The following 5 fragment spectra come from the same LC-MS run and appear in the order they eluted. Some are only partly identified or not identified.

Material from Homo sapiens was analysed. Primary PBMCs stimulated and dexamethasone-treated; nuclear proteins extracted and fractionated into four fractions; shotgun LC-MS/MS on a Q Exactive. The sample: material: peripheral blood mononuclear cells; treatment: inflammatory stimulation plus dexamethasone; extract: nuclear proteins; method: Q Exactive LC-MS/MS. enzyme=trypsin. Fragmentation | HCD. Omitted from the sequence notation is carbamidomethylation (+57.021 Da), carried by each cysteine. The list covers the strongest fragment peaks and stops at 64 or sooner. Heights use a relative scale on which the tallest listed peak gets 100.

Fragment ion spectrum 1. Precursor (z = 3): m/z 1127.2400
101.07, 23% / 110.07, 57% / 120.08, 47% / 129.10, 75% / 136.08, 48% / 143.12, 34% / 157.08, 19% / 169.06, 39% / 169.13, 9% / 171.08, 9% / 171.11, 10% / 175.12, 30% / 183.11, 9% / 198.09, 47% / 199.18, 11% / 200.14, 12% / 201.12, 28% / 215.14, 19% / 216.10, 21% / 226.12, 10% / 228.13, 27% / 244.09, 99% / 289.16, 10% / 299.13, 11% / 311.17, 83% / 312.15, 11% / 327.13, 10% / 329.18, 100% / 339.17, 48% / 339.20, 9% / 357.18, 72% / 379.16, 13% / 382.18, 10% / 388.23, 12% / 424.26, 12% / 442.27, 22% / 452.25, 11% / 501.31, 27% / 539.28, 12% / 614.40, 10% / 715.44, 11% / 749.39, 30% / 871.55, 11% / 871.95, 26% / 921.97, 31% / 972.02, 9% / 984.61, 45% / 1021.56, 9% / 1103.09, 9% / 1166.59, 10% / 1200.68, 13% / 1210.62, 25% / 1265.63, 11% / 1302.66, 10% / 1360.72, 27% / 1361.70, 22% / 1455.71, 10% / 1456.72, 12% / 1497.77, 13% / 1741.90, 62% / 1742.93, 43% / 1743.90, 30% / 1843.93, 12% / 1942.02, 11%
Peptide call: EGGLISSSTQSGAYVVTPFHCTDLGVTILVNR at M+1 (90%)
Matched intensity: 66%
Peaks accounted for:
101.07, 23% "imm. Q" / 110.07, 57% "imm. H" / 120.08, 47% "imm. F" / 129.10, 75% "n/a" / 136.08, 48% "imm. Y" / 143.12, 34% "internal GL-CO" / 157.08, 19% "n/a" / 169.06, 39% "b2-H2O" / 169.13, 9% "n/a" / 171.08, 9% "n/a" / 171.11, 10% "internal GL" / 175.12, 30% "y1" / 183.11, 9% "internal IS-H2O" / 198.09, 47% "n/a" / 199.18, 11% "n/a" / 200.14, 12% "n/a" / 201.12, 28% "internal IS" / 215.14, 19% "internal TI" / 216.10, 21% "a3" / 226.12, 10% "n/a" / 228.13, 27% "internal GGL" / 244.09, 99% "b3" / 289.16, 10% "y2" / 299.13, 11% "n/a" / 311.17, 83% "n/a" / 312.15, 11% "n/a" / 327.13, 10% "n/a" / 329.18, 100% "a4" / 339.17, 48% "b4-H2O" / 339.20, 9% "n/a" / 357.18, 72% "b4" / 379.16, 13% "internal SGAY" / 382.18, 10% "internal PFH" / 388.23, 12% "y3" / 424.26, 12% "n/a" / 442.27, 22% "n/a" / 452.25, 11% "b5-H2O" / 501.31, 27% "y4" / 539.28, 12% "b6-H2O" / 614.40, 10% "y5" / 715.44, 11% "y6" / 749.39, 30% "y13(2+)" / 871.55, 11% "y8" / 871.95, 26% "n/a" / 921.97, 31% "y16(2+)" / 972.02, 9% "n/a" / 984.61, 45% "y9" / 1021.56, 9% "n/a" / 1103.09, 9% "n/a" / 1166.59, 10% "y21(2+)" / 1200.68, 13% "y11" / 1210.62, 25% "n/a" / 1265.63, 11% "y23-NH3(2+)" / 1302.66, 10% "n/a" / 1360.72, 27% "y12" / 1361.70, 22% "n/a" / 1455.71, 10% "n/a" / 1456.72, 12% "n/a" / 1497.77, 13% "y13" / 1741.90, 62% "y15" / 1742.93, 43% "n/a" / 1743.90, 30% "n/a" / 1843.93, 12% "n/a" / 1942.02, 11% "y17"

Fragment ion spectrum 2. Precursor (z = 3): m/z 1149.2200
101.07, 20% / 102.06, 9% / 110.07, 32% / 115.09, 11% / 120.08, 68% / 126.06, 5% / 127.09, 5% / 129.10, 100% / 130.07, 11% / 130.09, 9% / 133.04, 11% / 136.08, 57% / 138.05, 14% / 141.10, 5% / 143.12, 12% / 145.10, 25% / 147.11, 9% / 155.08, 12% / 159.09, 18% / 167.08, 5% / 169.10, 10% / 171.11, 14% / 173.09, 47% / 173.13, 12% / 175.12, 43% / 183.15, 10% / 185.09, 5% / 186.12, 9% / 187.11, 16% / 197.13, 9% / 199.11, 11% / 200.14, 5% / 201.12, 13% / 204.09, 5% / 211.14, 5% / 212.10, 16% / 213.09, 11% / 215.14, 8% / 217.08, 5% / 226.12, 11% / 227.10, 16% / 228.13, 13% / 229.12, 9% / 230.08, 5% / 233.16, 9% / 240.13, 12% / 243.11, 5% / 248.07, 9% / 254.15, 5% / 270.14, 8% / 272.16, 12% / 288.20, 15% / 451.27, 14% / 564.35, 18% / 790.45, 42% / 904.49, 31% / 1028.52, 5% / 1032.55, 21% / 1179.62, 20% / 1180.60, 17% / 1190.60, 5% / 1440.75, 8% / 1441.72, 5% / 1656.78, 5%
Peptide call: TAVSCLSQN[Deamidated]DWKLDVATDNFFQNPELYIR (30%); alternatively TAVSCLSQ[Deamidated]NDWKLDVATDNFFQNPELYIR (20%); alternatively TAVSCLSQNDWKLDVATDN[Deamidated]FFQNPELYIR (20%); alternatively TAVSCLSQNDWKLDVATDNFFQNPELYIR at M+1 (20%)
Peaks accounted for (best match):
101.07, 20% "imm. Q" / 102.06, 9% "imm. E" / 110.07, 32% "n/a" / 115.09, 11% "n/a" / 120.08, 68% "imm. F" / 126.06, 5% "n/a" / 127.09, 5% "n/a" / 129.10, 100% "n/a" / 130.07, 11% "n/a" / 130.09, 9% "n/a" / 133.04, 11% "imm. C(cam)" / 136.08, 57% "imm. Y" / 138.05, 14% "n/a" / 141.10, 5% "n/a" / 143.12, 12% "internal AV-CO" / 145.10, 25% "a2" / 147.11, 9% "n/a" / 155.08, 12% "b2-H2O" / 159.09, 18% "imm. W" / 167.08, 5% "n/a" / 169.10, 10% "internal VS-H2O" / 171.11, 14% "internal AV" / 173.09, 47% "b2" / 173.13, 12% "internal LS-CO" / 175.12, 43% "y1" / 183.15, 10% "n/a" / 185.09, 5% "n/a" / 186.12, 9% "n/a" / 187.11, 16% "internal VS" / 197.13, 9% "n/a" / 199.11, 11% "internal PE-CO" / 200.14, 5% "n/a" / 201.12, 13% "internal LS" / 204.09, 5% "n/a" / 211.14, 5% "n/a" / 212.10, 16% "internal NP" / 213.09, 11% "n/a" / 215.14, 8% "n/a" / 217.08, 5% "internal TD" / 226.12, 11% "n/a" / 227.10, 16% "internal PE" / 228.13, 13% "n/a" / 229.12, 9% "internal LD" / 230.08, 5% "internal DN" / 233.16, 9% "n/a" / 240.13, 12% "n/a" / 243.11, 5% "internal QN" / 248.07, 9% "internal SC" / 254.15, 5% "b3-H2O" / 270.14, 8% "n/a" / 272.16, 12% "b3" / 288.20, 15% "y2" / 451.27, 14% "y3" / 564.35, 18% "y4" / 790.45, 42% "y6" / 904.49, 31% "y7" / 1028.52, 5% "n/a" / 1032.55, 21% "y8" / 1179.62, 20% "y9" / 1180.60, 17% "n/a" / 1190.60, 5% "n/a" / 1440.75, 8% "n/a" / 1441.72, 5% "n/a" / 1656.78, 5% "n/a"

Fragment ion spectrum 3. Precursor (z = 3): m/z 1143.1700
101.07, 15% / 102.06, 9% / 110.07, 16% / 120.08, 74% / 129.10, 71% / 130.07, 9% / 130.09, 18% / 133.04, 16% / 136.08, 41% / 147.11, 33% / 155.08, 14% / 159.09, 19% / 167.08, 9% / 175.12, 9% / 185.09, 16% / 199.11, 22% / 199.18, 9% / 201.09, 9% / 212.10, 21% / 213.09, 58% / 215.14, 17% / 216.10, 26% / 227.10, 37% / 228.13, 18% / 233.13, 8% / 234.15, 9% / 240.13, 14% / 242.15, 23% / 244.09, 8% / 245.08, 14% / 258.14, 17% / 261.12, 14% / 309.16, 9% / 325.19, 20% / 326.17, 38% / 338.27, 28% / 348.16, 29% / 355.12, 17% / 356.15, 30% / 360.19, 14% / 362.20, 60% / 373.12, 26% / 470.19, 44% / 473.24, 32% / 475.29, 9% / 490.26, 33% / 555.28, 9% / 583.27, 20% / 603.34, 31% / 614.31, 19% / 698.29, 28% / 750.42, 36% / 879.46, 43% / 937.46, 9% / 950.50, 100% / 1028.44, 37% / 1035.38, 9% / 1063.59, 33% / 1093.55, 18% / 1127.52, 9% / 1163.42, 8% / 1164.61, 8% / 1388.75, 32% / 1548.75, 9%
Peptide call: GFSDEDNTWEPEENLDCPDLIAEFLQSQK at M+1 (75%); alternatively GFSDEDNTWEPEEN[Deamidated]LDCPDLIAEFLQSQK (10%); alternatively GFSDEDN[Deamidated]TWEPEENLDCPDLIAEFLQSQK (5%)
Peaks accounted for (best match):
101.07, 15% "imm. Q" / 102.06, 9% "imm. E" / 110.07, 16% "n/a" / 120.08, 74% "imm. F" / 129.10, 71% "y1-H2O" / 130.07, 9% "n/a" / 130.09, 18% "y1-NH3" / 133.04, 16% "imm. C(cam)" / 136.08, 41% "n/a" / 147.11, 33% "y1" / 155.08, 14% "n/a" / 159.09, 19% "imm. W" / 167.08, 9% "n/a" / 175.12, 9% "n/a" / 185.09, 16% "n/a" / 199.11, 22% "n/a" / 199.18, 9% "n/a" / 201.09, 9% "n/a" / 212.10, 21% "n/a" / 213.09, 58% "n/a" / 215.14, 17% "n/a" / 216.10, 26% "n/a" / 227.10, 37% "n/a" / 228.13, 18% "n/a" / 233.13, 8% "n/a" / 234.15, 9% "n/a" / 240.13, 14% "n/a" / 242.15, 23% "n/a" / 244.09, 8% "n/a" / 245.08, 14% "n/a" / 258.14, 17% "y2-NH3" / 261.12, 14% "n/a" / 309.16, 9% "n/a" / 325.19, 20% "n/a" / 326.17, 38% "internal PDL" / 338.27, 28% "n/a" / 348.16, 29% "internal AEF" / 355.12, 17% "n/a" / 356.15, 30% "internal EPE" / 360.19, 14% "n/a" / 362.20, 60% "y3" / 373.12, 26% "internal DCP" / 470.19, 44% "internal PEEN" / 473.24, 32% "y4-NH3" / 475.29, 9% "n/a" / 490.26, 33% "y4" / 555.28, 9% "n/a" / 583.27, 20% "internal PEENL" / 603.34, 31% "y5" / 614.31, 19% "n/a" / 698.29, 28% "n/a" / 750.42, 36% "y6" / 879.46, 43% "y7" / 937.46, 9% "y16-NH3(2+)" / 950.50, 100% "y8" / 1028.44, 37% "n/a" / 1035.38, 9% "b9-NH3" / 1063.59, 33% "y9" / 1093.55, 18% "n/a" / 1127.52, 9% "n/a" / 1163.42, 8% "b10-H2O" / 1164.61, 8% "n/a" / 1388.75, 32% "y12" / 1548.75, 9% "n/a"

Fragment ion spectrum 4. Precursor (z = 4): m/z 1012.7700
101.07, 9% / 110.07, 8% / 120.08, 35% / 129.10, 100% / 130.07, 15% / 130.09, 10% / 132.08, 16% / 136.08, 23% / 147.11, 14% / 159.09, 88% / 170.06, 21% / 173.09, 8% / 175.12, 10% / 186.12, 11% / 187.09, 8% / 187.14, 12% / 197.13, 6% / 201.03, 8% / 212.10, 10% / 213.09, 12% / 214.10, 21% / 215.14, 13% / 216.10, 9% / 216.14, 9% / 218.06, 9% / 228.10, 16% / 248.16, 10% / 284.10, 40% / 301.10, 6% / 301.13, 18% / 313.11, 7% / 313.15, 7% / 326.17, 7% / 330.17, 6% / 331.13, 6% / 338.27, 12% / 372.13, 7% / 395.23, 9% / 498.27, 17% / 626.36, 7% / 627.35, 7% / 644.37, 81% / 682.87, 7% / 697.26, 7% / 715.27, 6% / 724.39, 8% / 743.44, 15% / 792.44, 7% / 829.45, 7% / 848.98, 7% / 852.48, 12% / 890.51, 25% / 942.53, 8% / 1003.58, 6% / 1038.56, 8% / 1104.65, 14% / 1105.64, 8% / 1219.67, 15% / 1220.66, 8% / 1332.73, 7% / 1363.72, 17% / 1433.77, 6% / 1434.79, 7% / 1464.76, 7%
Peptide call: WNTDN[Deamidated]TLGTEISWENKLAEGLKLTLDTIFVPNTGKK (40%); alternatively WNTDNTLGTEISWEN[Deamidated]KLAEGLKLTLDTIFVPNTGKK (35%); alternatively WNTDNTLGTEISWENKLAEGLKLTLDTIFVPNTGKK at M+1 (15%)
Peaks accounted for (best match):
101.07, 9% "n/a" / 110.07, 8% "n/a" / 120.08, 35% "imm. F" / 129.10, 100% "y1-H2O" / 130.07, 15% "n/a" / 130.09, 10% "y1-NH3" / 132.08, 16% "n/a" / 136.08, 23% "n/a" / 147.11, 14% "y1" / 159.09, 88% "imm. W" / 170.06, 21% "n/a" / 173.09, 8% "n/a" / 175.12, 10% "n/a" / 186.12, 11% "internal GK" / 187.09, 8% "n/a" / 187.14, 12% "internal TL-CO" / 197.13, 6% "internal VP" / 201.03, 8% "n/a" / 212.10, 10% "internal PN" / 213.09, 12% "n/a" / 214.10, 21% "n/a" / 215.14, 13% "internal TL" / 216.10, 9% "internal NT" / 216.14, 9% "n/a" / 218.06, 9% "n/a" / 228.10, 16% "n/a" / 248.16, 10% "n/a" / 284.10, 40% "b2-NH3" / 301.10, 6% "n/a" / 301.13, 18% "b2" / 313.11, 7% "internal NTD-H2O" / 313.15, 7% "internal PNT" / 326.17, 7% "n/a" / 330.17, 6% "internal N[Deamidated]TL" / 331.13, 6% "internal NTD" / 338.27, 12% "n/a" / 372.13, 7% "n/a" / 395.23, 9% "n/a" / 498.27, 17% "internal PNTGK" / 626.36, 7% "y6-H2O" / 627.35, 7% "y6-NH3" / 644.37, 81% "y6" / 682.87, 7% "n/a" / 697.26, 7% "n/a" / 715.27, 6% "b6-H2O" / 724.39, 8% "n/a" / 743.44, 15% "y7" / 792.44, 7% "n/a" / 829.45, 7% "n/a" / 848.98, 7% "n/a" / 852.48, 12% "n/a" / 890.51, 25% "y8" / 942.53, 8% "n/a" / 1003.58, 6% "y9" / 1038.56, 8% "n/a" / 1104.65, 14% "y10" / 1105.64, 8% "n/a" / 1219.67, 15% "y11" / 1220.66, 8% "n/a" / 1332.73, 7% "y12" / 1363.72, 17% "n/a" / 1433.77, 6% "n/a" / 1434.79, 7% "n/a" / 1464.76, 7% "n/a"

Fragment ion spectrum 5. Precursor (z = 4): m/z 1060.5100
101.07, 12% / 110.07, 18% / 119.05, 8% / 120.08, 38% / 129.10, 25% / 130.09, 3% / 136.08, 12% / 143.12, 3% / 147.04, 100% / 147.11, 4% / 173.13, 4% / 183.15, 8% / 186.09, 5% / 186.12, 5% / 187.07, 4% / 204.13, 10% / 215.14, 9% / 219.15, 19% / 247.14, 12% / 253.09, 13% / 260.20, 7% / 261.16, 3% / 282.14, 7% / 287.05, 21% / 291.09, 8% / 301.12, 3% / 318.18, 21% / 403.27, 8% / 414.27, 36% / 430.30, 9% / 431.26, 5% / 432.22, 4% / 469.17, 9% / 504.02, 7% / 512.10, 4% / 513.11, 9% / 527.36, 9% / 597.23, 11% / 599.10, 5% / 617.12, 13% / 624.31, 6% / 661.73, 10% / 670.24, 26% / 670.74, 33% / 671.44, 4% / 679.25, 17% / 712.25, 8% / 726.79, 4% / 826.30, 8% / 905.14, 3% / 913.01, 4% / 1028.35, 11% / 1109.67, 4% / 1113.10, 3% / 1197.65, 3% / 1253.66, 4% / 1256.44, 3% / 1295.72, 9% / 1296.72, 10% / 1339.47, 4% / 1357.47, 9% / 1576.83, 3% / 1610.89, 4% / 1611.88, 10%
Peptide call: HDSEQDNSDNNTIFVQ[Deamidated]GLGENVTIESVADYFKQIGIIK (45%); alternatively HDSEQDNSDNNTIFVQGLGEN[Deamidated]VTIESVADYFKQIGIIK (30%); alternatively HDSEQDNSDNNTIFVQGLGENVTIESVADYFKQIGIIK at M+1 (15%)
Peaks accounted for (best match):
101.07, 12% "imm. Q" / 110.07, 18% "imm. H" / 119.05, 8% "n/a" / 120.08, 38% "imm. F" / 129.10, 25% "y1-H2O" / 130.09, 3% "y1-NH3" / 136.08, 12% "imm. Y" / 143.12, 3% "n/a" / 147.04, 100% "n/a" / 147.11, 4% "y1" / 173.13, 4% "n/a" / 183.15, 8% "n/a" / 186.09, 5% "n/a" / 186.12, 5% "n/a" / 187.07, 4% "n/a" / 204.13, 10% "n/a" / 215.14, 9% "n/a" / 219.15, 19% "n/a" / 247.14, 12% "n/a" / 253.09, 13% "b2" / 260.20, 7% "y2" / 261.16, 3% "n/a" / 282.14, 7% "n/a" / 287.05, 21% "n/a" / 291.09, 8% "n/a" / 301.12, 3% "internal GEN" / 318.18, 21% "n/a" / 403.27, 8% "n/a" / 414.27, 36% "n/a" / 430.30, 9% "y4" / 431.26, 5% "n/a" / 432.22, 4% "n/a" / 469.17, 9% "b4" / 504.02, 7% "n/a" / 512.10, 4% "n/a" / 513.11, 9% "n/a" / 527.36, 9% "n/a" / 597.23, 11% "b5" / 599.10, 5% "n/a" / 617.12, 13% "n/a" / 624.31, 6% "n/a" / 661.73, 10% "n/a" / 670.24, 26% "b12-H2O(2+)" / 670.74, 33% "b12-NH3(2+)" / 671.44, 4% "y6" / 679.25, 17% "b12(2+)" / 712.25, 8% "b6" / 726.79, 4% "b13-H2O(2+)" / 826.30, 8% "b7" / 905.14, 3% "n/a" / 913.01, 4% "y16(2+)" / 1028.35, 11% "b9" / 1109.67, 4% "y9" / 1113.10, 3% "n/a" / 1197.65, 3% "y22(2+)" / 1253.66, 4% "y23-NH3(2+)" / 1256.44, 3% "b11" / 1295.72, 9% "y11" / 1296.72, 10% "y11 13C" / 1339.47, 4% "b12-H2O" / 1357.47, 9% "b12" / 1576.83, 3% "n/a" / 1610.89, 4% "y14" / 1611.88, 10% "n/a"